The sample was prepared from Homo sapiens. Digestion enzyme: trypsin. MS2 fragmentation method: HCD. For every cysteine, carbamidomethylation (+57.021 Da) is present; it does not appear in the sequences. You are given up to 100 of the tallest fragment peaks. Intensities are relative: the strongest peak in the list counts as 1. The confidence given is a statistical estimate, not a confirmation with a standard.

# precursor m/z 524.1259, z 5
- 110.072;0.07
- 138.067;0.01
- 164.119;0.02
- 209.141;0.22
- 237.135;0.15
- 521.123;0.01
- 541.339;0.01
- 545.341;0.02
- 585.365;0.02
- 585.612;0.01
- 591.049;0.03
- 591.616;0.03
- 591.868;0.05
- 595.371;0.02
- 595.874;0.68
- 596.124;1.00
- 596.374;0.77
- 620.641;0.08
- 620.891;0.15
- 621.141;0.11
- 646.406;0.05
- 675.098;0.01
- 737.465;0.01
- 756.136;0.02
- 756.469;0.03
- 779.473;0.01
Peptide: HVPGWLRPLLRPLAWLVLRAPR
Posterior probability: 60%
Alternative assignments: something else - 40%
Precursor neutral mass: 2615.593 Da
Peak identities: 541.339 is y9++, 646.406 is y11++, 591.049 is y15+++, 237.135 is b2, 595.371 is y5-NH3, 209.141 is a2, 110.072 is Imm-H